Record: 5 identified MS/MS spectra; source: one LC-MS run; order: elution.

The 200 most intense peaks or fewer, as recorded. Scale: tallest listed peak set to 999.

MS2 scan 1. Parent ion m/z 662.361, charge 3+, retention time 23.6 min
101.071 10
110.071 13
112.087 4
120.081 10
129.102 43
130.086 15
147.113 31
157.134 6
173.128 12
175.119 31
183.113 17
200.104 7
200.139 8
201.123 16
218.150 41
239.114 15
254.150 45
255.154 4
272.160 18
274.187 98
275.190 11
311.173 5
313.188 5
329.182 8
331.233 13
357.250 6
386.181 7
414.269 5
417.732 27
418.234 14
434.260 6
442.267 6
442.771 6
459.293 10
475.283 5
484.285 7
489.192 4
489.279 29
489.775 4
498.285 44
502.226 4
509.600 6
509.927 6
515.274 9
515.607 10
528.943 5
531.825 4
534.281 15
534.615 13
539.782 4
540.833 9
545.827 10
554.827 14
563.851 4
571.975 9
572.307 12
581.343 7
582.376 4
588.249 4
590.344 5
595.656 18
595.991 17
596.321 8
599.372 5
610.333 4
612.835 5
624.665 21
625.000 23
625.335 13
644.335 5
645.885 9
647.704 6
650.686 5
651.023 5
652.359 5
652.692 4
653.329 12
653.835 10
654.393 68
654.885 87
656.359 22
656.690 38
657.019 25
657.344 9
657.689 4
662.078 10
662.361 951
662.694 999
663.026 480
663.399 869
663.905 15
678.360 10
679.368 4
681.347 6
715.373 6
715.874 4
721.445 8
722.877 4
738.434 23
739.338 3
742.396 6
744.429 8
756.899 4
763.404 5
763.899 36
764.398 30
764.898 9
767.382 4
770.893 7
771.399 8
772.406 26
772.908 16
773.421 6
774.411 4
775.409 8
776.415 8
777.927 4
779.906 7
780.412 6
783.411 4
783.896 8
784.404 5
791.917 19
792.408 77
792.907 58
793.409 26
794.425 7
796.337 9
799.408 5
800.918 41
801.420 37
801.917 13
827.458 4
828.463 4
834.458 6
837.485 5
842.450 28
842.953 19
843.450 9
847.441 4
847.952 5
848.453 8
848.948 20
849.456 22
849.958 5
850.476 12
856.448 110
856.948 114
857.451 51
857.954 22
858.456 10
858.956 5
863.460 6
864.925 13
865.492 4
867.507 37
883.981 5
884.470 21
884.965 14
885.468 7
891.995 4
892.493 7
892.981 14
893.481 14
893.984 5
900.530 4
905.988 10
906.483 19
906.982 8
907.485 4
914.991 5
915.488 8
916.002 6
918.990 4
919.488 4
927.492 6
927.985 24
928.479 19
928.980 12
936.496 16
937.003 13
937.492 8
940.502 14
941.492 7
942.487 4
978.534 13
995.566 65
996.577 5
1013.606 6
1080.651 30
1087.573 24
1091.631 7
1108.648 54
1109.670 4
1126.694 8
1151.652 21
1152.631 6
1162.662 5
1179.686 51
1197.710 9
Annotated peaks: 662.694 (prec 3+ iso1); 662.361 (prec 3+); 663.026 (prec 3+ iso2); 856.948 (b17 2+ iso1); 856.448 (b17 2+); 274.187 (y2); 792.408 (y15-NH3 2+); 792.907 (y15-NH3 2+ iso1); 857.451 (b17 2+ iso2); 254.150 (b3-H2O); 800.918 (y15 2+); 656.690 (prec-NH3 3+); 801.420 (y15 2+ iso1); 763.899 (y14-NH3 2+); 175.119 (y1); 764.398 (y14-NH3 2+ iso1); 417.732 (y7 2+); 772.406 (y14 2+); 793.409 (y15-NH3 2+ iso2); 657.019 (prec-NH3 3+ iso1); 1087.573 (y9-H2O); 927.985 (y18-NH3 2+); 625.000 (y18 3+ iso1); 857.954 (b17 2+ iso3); 849.456 (y16-NH3 2+ iso1); 656.359 (prec-H2O 3+); 624.665 (y18 3+); 884.470 (y17-NH3 2+); 848.948 (y16-NH3 2+); 928.479 (y18-NH3 2+ iso1); 906.483 (b18 2+ iso1); 595.656 (y17 3+); 272.160 (b3); 595.991 (y17 3+ iso1); 183.113 (b2-H2O); 772.908 (y14 2+ iso1); 201.123 (b2); 936.496 (y18 2+); 884.965 (y17-NH3 2+ iso1); 418.234 (y7 2+ iso1); 892.981 (y17 2+); 893.481 (y17 2+ iso1); 801.917 (y15 2+ iso2); 937.003 (y18 2+ iso1); 625.335 (y18 3+ iso2); 173.128 (a2); 572.307 (y16 3+ iso1); 928.980 (y18-NH3 2+ iso2); 275.190 (y2 iso1); 678.360 (y6); 905.988 (b18 2+); 120.081 (F immonium); 571.975 (y16 3+); 764.898 (y14-NH3 2+ iso2); 596.321 (y17 3+ iso2); 329.182 (internal SALG); 906.982 (b18 2+ iso2); 848.453 (y16-H2O 2+); 885.468 (y17-NH3 2+ iso2); 386.181 (internal NRD); 863.460 (b10-NH3); 927.492 (y18-H2O 2+); 442.267 (b5); 834.458 (y7); 715.373 (y13-NH3 2+); 763.404 (y14-H2O 2+); 849.958 (y16-NH3 2+ iso2); 893.984 (y17 2+ iso2); 414.269 (a5); 883.981 (y17-H2O 2+); 679.368 (y6 iso1); 255.154 (b3-H2O iso1); 907.485 (b18 2+ iso3); 847.441 (b17-H2O 2+); 783.411 (b16-NH3 2+); 112.087 (R-NH3 immonium); 715.874 (y13-NH3 2+ iso1)
Match: LSALGPGGLNRDRAGFEVR
Conf.: 99%
Elemental formula: C85H141N29O26; From protein: DNA-directed RNA polymerase subunit beta (rpoB, B2UQY2); Taxon: Akkermansia muciniphila; Precursor neutral mass: 1984.061 Da

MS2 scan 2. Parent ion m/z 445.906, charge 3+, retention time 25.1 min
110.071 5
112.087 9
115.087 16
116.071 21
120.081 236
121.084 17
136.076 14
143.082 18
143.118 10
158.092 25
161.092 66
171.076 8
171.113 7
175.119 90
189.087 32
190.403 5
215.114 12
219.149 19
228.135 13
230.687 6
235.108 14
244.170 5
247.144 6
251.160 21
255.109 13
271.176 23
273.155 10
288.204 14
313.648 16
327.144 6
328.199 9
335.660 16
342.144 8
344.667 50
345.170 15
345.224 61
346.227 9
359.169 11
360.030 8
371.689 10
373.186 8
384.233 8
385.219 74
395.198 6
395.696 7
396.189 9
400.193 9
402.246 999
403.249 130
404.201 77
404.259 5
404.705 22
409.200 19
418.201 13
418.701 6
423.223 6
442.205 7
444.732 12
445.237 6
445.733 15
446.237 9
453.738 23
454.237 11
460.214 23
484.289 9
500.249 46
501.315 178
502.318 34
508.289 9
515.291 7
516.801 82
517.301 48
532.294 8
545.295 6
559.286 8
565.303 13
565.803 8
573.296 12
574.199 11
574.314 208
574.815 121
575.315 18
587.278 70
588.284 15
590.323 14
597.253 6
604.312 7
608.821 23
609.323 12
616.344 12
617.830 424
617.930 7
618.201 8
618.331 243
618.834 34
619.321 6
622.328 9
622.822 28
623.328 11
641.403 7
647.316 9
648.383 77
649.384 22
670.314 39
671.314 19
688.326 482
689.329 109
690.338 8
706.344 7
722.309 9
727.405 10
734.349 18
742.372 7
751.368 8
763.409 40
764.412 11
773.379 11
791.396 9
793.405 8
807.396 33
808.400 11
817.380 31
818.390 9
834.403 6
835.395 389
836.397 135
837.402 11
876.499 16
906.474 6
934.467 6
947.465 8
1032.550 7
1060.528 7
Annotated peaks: 402.246 (y4); 688.326 (b6); 617.830 (y11 2+); 835.395 (b7); 618.331 (y11 2+ iso1); 120.081 (F immonium); 574.314 (y10 2+); 501.315 (y5); 836.397 (b7 iso1); 403.249 (y4 iso1); 574.815 (y10 2+ iso1); 689.329 (b6 iso1); 175.119 (y1); 516.801 (y9 2+); 648.383 (y6); 385.219 (y4-NH3); 161.092 (a2); 345.224 (y3); 344.667 (b6 2+); 517.301 (y9 2+ iso1); 500.249 (internal DRID); 763.409 (y7); 670.314 (b6-H2O); 502.318 (y5 iso1); 618.834 (y11 2+ iso2); 807.396 (a7); 189.087 (b2); 817.380 (b7-H2O); 158.092 (y1-NH3); 460.214 (b4); 608.821 (y11-H2O 2+); 271.176 (y2-NH3); 649.384 (y6 iso1); 251.160 (y5 2+); 409.200 (b7-H2O 2+); 671.314 (b6-H2O iso1); 219.149 (internal FV-CO); 575.315 (y10 2+ iso2); 121.084 (F immonium iso1); 335.660 (b6-H2O 2+); 876.499 (y8); 345.170 (b6 2+ iso1); 288.204 (y2); 418.201 (b7 2+); 565.303 (y10-H2O 2+); 228.135 (internal GGI); 609.323 (y11-H2O 2+ iso1); 573.296 (b5); 359.169 (internal SDR); 808.400 (a7 iso1); 837.402 (b7 iso2); 764.412 (y7 iso1); 143.118 (internal GI-CO); 818.390 (b7-H2O iso1); 346.227 (y3 iso1); 484.289 (y5-NH3); 508.289 (y9-NH3 2+); 328.199 (y3-NH3); 112.087 (R-NH3 immonium); 565.803 (y10-H2O 2+ iso1); 384.233 (y4-H2O); 171.076 (b2-H2O); 690.338 (b6 iso2); 171.113 (internal GI); 442.205 (b4-H2O); 418.701 (b7 2+ iso1); 247.144 (internal FV); 934.467 (b8)
Match: TSDRIDFVGGIR
Conf.: 99%
Elemental formula: C57H94N18O19; From protein: DUF1015 domain-containing protein (Amuc_0704, B2UQ06); Taxon: Akkermansia muciniphila; Precursor neutral mass: 1334.696 Da

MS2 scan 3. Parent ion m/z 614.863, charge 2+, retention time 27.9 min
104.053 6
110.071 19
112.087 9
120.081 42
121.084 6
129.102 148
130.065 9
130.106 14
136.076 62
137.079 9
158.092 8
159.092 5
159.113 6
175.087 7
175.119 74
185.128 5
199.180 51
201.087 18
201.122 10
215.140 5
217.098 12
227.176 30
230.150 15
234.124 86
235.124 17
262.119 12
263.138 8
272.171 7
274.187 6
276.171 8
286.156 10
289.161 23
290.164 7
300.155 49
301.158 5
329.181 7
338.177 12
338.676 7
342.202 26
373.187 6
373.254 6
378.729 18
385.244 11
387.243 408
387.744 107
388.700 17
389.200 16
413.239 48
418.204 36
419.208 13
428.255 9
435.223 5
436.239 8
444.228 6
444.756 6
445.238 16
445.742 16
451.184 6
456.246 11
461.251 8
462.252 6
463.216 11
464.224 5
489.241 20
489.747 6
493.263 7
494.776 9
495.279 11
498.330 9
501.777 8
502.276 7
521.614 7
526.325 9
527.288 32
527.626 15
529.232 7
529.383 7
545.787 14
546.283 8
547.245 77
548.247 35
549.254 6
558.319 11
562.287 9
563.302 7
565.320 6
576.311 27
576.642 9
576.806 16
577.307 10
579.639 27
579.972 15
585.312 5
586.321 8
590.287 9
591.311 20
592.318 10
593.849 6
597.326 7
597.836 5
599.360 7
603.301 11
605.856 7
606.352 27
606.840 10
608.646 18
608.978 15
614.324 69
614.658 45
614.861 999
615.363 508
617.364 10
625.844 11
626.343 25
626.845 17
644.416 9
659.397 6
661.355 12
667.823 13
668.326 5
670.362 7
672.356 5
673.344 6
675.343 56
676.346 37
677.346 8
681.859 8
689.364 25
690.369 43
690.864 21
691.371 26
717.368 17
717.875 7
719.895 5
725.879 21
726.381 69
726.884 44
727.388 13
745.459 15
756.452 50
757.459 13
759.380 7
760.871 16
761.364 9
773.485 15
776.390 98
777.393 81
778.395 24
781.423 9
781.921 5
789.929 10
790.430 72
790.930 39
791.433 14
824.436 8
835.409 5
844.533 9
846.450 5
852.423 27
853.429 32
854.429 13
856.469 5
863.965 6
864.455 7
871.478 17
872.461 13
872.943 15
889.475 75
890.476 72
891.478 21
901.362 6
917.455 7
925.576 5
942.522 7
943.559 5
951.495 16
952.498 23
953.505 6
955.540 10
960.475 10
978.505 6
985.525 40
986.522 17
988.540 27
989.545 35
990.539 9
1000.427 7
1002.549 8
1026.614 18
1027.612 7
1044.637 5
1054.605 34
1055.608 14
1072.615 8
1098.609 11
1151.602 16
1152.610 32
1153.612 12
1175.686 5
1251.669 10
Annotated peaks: 614.861 (prec 2+); 615.363 (prec 2+ iso1); 387.243 (y6 2+); 387.744 (y6 2+ iso1); 175.119 (y1); 199.180 (a2); 756.452 (y6-NH3); 120.081 (F immonium); 985.525 (y8-NH3); 1054.605 (b9); 227.176 (b2); 606.352 (prec-NH3 2+); 378.729 (y6-NH3 2+); 1026.614 (a9); 871.478 (y7-NH3); 986.522 (y8-NH3 iso1); 773.485 (y6); 1055.608 (b9 iso1); 757.459 (y6-NH3 iso1); 456.246 (b4); 1098.609 (y9-NH3); 558.319 (y9 2+); 955.540 (b8); 112.087 (R-NH3 immonium); 1002.549 (y8); 158.092 (y1-NH3); 436.239 (y7-NH3 2+); 501.777 (y8 2+); 605.856 (prec-H2O 2+); 1027.612 (a9 iso1); 502.276 (y8 2+ iso1); 493.263 (y8-NH3 2+); 659.397 (y5-NH3); 444.756 (y7 2+); 373.254 (y3); 121.084 (F immonium iso1); 274.187 (y2); 856.469 (b7)
Match: LLNDPFRVVR
Conf.: 99%
Elemental formula: C56H93N17O14; From protein: Cytochrome C family protein (Amuc_0379, B2UNA6); Taxon: Akkermansia muciniphila; Precursor neutral mass: 1227.711 Da
Further peaks fit a co-eluting peptide: NFKAEVYVLTKEEGGR, 3+, precursor 613.99. Ions: 262.119 (b2); 289.161 (y3); 418.204 (y4); 461.251 (b4); 547.245 (y5); 675.343 (y6); 689.364 (b6); 776.390 (y7); 852.423 (b7); 889.475 (y8); 951.495 (b8); 988.540 (y9); 1151.602 (y10)

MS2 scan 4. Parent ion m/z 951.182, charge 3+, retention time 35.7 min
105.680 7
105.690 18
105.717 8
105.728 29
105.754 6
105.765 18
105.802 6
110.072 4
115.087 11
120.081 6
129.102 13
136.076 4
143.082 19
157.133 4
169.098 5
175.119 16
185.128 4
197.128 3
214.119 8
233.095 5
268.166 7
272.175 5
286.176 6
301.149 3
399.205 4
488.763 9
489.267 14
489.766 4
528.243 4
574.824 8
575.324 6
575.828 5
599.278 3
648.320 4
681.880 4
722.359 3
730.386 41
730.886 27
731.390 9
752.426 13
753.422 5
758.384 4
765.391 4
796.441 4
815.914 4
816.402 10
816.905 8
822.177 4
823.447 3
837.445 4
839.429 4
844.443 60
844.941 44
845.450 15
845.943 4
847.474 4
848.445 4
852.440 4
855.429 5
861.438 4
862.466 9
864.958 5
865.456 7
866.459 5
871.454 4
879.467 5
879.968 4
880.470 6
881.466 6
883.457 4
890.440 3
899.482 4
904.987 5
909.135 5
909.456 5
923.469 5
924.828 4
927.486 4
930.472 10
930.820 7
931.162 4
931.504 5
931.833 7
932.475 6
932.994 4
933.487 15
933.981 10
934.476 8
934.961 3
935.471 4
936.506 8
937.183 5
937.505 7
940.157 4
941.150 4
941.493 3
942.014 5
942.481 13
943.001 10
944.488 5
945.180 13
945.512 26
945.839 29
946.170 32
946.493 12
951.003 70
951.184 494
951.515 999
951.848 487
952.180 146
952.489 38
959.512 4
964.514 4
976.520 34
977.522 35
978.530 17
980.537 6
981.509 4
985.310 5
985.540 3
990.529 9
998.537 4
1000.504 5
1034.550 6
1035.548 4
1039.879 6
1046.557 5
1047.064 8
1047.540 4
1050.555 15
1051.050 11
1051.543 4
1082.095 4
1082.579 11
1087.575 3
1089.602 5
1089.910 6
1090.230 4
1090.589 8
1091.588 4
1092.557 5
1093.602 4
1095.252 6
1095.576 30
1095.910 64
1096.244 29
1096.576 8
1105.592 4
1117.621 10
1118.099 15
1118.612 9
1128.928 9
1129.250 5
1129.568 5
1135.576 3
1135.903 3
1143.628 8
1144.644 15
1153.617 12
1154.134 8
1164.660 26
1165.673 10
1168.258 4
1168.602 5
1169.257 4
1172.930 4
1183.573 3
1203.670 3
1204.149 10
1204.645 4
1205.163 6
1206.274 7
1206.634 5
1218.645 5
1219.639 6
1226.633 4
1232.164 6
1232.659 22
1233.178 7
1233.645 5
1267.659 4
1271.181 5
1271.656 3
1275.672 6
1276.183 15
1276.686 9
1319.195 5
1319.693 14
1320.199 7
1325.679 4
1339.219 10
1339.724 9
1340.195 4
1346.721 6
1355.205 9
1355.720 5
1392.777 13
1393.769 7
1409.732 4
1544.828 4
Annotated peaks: 951.515 (prec 3+ iso1); 951.184 (prec 3+); 951.848 (prec 3+ iso2); 952.180 (prec 3+ iso3); 844.443 (b15 2+); 844.941 (b15 2+ iso1); 730.386 (b13 2+); 977.522 (b18-NH3 2+); 946.170 (prec-NH3 3+ iso2); 945.839 (prec-NH3 3+ iso1); 730.886 (b13 2+ iso1); 1164.660 (y10); 945.512 (prec-NH3 3+); 143.082 (b2); 175.119 (y1); 845.450 (b15 2+ iso2); 1050.555 (b19 2+); 752.426 (y6); 945.180 (prec-H2O 3+); 1392.777 (y12); 1153.617 (y19-H2O 2+); 115.087 (a2); 1051.050 (b19 2+ iso1); 1339.219 (b24 2+); 1165.673 (y10 iso1); 731.390 (b13 2+ iso2); 1339.724 (b24 2+ iso1); 1154.134 (y19-NH3 2+); 936.506 (b17 2+); 1393.769 (y12 iso1); 1346.721 (y23-NH3 2+); 980.537 (y8); 881.466 (y7); 1051.543 (b19 2+ iso2); 927.486 (b17-H2O 2+); 110.072 (H immonium); 871.454 (b16-NH3 2+); 136.076 (Y immonium)
Match: AALQGSYIVRREDIDAIVEPVLMHR
Conf.: 90%
Elemental formula: C125H207N37O37S; From protein: ATPase associated with various cellular activities AAA_3 (Amuc_2119, B2UPQ0); Taxon: Akkermansia muciniphila; Precursor neutral mass: 2850.524 Da
Further peaks fit a co-eluting peptide: AAASSGTAAALLYGEGLQQLPPYAASSRK, 3+, precursor 950.49. Ions: 214.119 (b3); 301.149 (b4); 879.467 (y8); 976.520 (y9); 985.540 (b12); 1089.602 (y10)

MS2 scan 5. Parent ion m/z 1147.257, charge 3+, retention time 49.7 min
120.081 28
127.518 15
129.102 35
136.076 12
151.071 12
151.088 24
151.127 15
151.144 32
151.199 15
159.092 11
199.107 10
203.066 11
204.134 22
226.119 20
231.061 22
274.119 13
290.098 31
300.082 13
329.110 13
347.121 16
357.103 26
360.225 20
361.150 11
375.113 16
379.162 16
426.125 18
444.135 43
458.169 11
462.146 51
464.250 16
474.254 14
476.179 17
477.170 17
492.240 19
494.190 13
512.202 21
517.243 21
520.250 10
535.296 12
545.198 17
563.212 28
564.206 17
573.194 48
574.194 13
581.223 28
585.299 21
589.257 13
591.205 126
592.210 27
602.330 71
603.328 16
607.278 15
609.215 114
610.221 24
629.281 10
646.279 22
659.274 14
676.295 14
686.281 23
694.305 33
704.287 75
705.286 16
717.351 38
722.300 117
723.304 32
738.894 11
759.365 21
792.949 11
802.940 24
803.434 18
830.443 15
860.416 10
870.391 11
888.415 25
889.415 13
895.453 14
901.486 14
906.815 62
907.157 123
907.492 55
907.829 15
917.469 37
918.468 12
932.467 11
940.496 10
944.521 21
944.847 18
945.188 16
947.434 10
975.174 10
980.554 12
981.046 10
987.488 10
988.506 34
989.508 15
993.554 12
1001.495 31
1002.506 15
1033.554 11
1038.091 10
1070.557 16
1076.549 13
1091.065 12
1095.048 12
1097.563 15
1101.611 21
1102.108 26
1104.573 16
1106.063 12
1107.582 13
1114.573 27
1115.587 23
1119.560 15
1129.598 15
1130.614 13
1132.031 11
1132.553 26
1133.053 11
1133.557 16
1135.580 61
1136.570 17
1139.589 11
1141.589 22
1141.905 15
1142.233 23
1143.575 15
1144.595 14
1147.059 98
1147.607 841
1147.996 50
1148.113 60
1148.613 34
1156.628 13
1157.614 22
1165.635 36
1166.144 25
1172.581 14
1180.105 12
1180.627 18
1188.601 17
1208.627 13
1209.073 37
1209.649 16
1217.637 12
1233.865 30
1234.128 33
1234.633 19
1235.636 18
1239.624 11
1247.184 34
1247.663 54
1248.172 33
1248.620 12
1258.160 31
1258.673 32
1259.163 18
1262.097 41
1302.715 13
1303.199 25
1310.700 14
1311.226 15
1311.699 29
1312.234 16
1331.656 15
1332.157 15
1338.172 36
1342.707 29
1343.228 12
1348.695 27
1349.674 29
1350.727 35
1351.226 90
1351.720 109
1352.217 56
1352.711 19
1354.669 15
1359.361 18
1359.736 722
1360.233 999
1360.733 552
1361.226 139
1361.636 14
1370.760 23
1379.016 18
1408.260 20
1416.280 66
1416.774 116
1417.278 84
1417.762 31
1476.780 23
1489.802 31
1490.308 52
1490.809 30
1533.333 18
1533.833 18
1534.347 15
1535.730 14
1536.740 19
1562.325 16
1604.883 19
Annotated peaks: 1360.233 (y24 2+ iso1); 1359.736 (y24 2+); 1360.733 (y24 2+ iso2); 1361.226 (y24 2+ iso3); 591.205 (b6-H2O); 722.300 (b7); 1416.774 (y25 2+ iso1); 609.215 (b6); 1351.720 (y24-NH3 2+ iso1); 1351.226 (y24-NH3 2+); 1417.278 (y25 2+ iso2); 704.287 (b7-H2O); 602.330 (y6); 1416.280 (y25 2+); 1135.580 (y11); 1352.217 (y24-NH3 2+ iso2); 1490.308 (y26 2+ iso1); 462.146 (b5); 444.135 (b5-H2O); 717.351 (y7); 917.469 (y9); 1165.635 (y21 2+); 129.102 (y1-H2O); 1350.727 (y24-H2O 2+); 988.506 (y10); 1247.184 (y22 2+); 694.305 (a7); 723.304 (b7 iso1); 290.098 (a3); 1489.802 (y26 2+); 1490.809 (y26 2+ iso2); 581.223 (a6); 120.081 (F immonium); 1348.695 (y13); 592.210 (b6-H2O iso1); 1102.108 (y20 2+ iso1); 357.103 (b4-H2O); 1166.144 (y21 2+ iso1); 610.221 (b6 iso1); 802.940 (y15 2+); 1476.780 (y14); 1141.589 (prec-NH3 3+); 204.134 (y2); 231.061 (b2); 1101.611 (y20 2+); 517.243 (internal PQYQ); 585.299 (y6-NH3); 759.365 (internal PQYQEL); 226.119 (internal PQ); 360.225 (y4); 1352.711 (y24-NH3 2+ iso3); 1604.883 (y15); 1533.833 (y27 2+ iso1); 1533.333 (y27 2+); 803.434 (y15 2+ iso1); 379.162 (internal SGSF); 375.113 (b4); 603.328 (y6 iso1); 347.121 (a4); 705.286 (b7-H2O iso1); 1534.347 (y27 2+ iso2); 989.508 (y10 iso1); 1331.656 (y13-NH3); 830.443 (y8); 1311.226 (y23 2+); 1144.595 (b20-NH3 2+); 300.082 (b3-H2O); 1156.628 (y21-H2O 2+); 980.554 (y18 2+); 918.468 (y9 iso1); 136.076 (Y immonium); 1095.048 (b19-NH3 2+); 1217.637 (y12-NH3); 738.894 (y14 2+); 203.066 (a2)
Match: DDSGSFLPQYQELEIIKKNVFASIDQNGVGK
Conf.: 99%
Elemental formula: C153H239N39O51; From protein: Pyruvate, phosphate dikinase (Amuc_1974, B2UNS1); Taxon: Akkermansia muciniphila; Precursor neutral mass: 3438.749 Da

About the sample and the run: Species of origin: Akkermansia muciniphila ATCC BAA-835. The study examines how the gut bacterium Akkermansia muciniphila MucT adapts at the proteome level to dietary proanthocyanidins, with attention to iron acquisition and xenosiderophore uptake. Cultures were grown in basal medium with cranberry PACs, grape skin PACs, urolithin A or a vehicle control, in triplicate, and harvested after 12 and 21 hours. For digestion, trypsin was used. Mass spectrometer Orbitrap Exploris 480, fragmentation HCD.